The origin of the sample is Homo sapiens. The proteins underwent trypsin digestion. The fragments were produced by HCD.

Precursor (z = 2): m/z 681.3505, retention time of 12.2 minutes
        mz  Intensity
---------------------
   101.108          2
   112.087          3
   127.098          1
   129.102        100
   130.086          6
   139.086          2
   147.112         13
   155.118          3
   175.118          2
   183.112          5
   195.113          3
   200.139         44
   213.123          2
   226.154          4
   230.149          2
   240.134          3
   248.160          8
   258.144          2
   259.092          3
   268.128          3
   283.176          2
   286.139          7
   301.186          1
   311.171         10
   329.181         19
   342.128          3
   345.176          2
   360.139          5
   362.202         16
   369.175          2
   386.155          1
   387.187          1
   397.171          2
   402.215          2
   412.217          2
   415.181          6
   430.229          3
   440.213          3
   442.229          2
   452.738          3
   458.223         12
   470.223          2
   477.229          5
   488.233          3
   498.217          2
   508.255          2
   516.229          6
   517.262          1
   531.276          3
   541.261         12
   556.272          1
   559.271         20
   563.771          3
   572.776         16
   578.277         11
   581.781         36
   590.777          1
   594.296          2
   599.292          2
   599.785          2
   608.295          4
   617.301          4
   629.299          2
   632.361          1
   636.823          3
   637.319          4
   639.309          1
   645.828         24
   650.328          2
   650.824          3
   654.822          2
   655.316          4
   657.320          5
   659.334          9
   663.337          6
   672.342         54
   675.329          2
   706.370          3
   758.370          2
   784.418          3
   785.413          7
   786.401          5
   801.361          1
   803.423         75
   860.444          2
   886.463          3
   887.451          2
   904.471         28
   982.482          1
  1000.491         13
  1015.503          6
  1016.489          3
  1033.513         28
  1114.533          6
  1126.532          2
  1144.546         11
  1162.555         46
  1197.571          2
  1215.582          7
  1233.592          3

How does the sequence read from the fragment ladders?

At charge 2+, a precursor m/z of 681.3505 gives a neutral mass of 1360.686 Da.

y ladder from the C-terminus, baseline water + proton = 19.018:
y1 147.112: +128.094 = K
y2 248.160: +101.048 = T
y3 362.202: +114.042 = N
y4 477.229: +115.027 = D
y5 578.277: +101.048 = T
y6 706.370: +128.093 = K
y7 803.423: +97.053 = P
y8 904.471: +101.048 = T
y9 1033.513: +129.042 = E
y10 1162.555: +129.042 = E
From the final y ion to the whole peptide (MH+): 199.14 = tentatively A + K, order unknown

Reading from the N-terminal end, the b series starts at a proton (1.007):
b2 200.139: +199.132 = tentatively A + K, order unknown
b3 329.181: +129.042 = E
b4 458.223: +129.042 = E
b5 559.271: +101.048 = T
b7 784.418: +225.147 = tentatively K + P, order unknown
b9 1000.491: +216.073 = tentatively D + T, or E + S, order unknown
b10 1114.533: +114.042 = N
b11 1215.582: +101.049 = T
Subtract the last b ion from the whole peptide (MH+, less water): 128.10 = K

Partial sequence: [199.132 Da]EETPKTDNTK.

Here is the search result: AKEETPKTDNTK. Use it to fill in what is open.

AK weighs 199.132, for the gap of 199.132.
Whole peptide: calculated 1360.683 Da, measured 1360.686.

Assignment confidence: 99%
Peak assignments: Imm-K 101.108, y1-H2O 129.102, y1-NH3 130.086, y1 147.112, b2-NH3 183.112, b2 200.139, int PK 226.154, y2-H2O 230.149, int KE-H2O 240.134, y2 248.160, int KE 258.144, int EE 259.092, a3 301.186, b3-H2O 311.171, b3 329.181, int EET-H2O 342.128, y3-NH3 345.176, int EET 360.139, y3 362.202, int KEE-H2O 369.175, int KEE 387.187, y7++ 402.215, a4 430.229, b4-H2O 440.213, int PKTD 442.229, y8++ 452.738, b4 458.223, y4 477.229, int KEET 488.233, y9-H2O++ 508.255, y9++ 517.262, a5 531.276, b5-H2O 541.261, int PKTDN 556.272, b5 559.271, y10-H2O++ 572.776, y5 578.277, y10++ 581.781, b11-H2O++ 599.292, b11-NH3++ 599.785, b11++ 608.295, y11-H2O++ 636.823, y11-NH3++ 637.319, y11++ 645.828, int PKTDNT 657.320, prec-H2O++ 672.342, y6 706.370, b7 784.418, y7-H2O 785.413, y7-NH3 786.401, y7 803.423, y8-H2O 886.463, y8-NH3 887.451, y8 904.471, b9-H2O 982.482, b9 1000.491, y9-H2O 1015.503, y9-NH3 1016.489, y9 1033.513, b10 1114.533, y10-H2O 1144.546, y10 1162.555, b11-H2O 1197.571, b11 1215.582